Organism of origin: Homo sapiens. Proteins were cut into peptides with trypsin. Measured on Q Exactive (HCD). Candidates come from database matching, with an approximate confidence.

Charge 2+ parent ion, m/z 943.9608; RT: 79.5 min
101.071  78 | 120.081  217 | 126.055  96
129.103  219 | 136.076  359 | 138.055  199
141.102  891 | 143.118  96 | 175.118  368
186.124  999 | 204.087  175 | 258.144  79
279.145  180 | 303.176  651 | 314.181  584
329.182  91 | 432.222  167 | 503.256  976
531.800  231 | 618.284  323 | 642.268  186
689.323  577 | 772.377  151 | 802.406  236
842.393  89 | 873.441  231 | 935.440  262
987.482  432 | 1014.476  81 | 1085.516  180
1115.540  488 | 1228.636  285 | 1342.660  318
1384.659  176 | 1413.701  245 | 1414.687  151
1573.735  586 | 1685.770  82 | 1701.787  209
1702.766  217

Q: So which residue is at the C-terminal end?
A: R = arginine.

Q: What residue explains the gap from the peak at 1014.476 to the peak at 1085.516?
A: The residue matching the gap of 71.040 is alanine (A), residue mass 71.037.

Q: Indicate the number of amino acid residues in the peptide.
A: 16 residues.

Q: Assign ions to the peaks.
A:
175.118 y1 +R
303.176 y2 +Q
432.222 y3 +E
503.256 y4 +A
618.284 y5 +D
689.323 y6 +A
802.406 y7 +I
873.441 y8 +A
987.482 y9 +N
1115.540 y10 +Q
1228.636 y11 +L
1342.660 y12 +N
1413.701 y13 +A
1573.735 y14 +C[Carbamidomethyl]
1701.787 y15 +Q
186.124 b1 +[Carbamidomethyl]-K
314.181 b2 +Q
772.377 b6
1014.476 b8 +QN
1085.516 b9 +A
1384.659 b12 +IAD
842.393 y15-H2O++
642.268 b5-NH3
935.440 parent-NH3++
101.071 immonium Q

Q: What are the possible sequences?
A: {"[Carbamidomethyl]-KQC[Carbamidomethyl]ANLQNAIADAEQR": "probable"}

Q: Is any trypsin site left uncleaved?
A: Yes: after K1 (1 in all).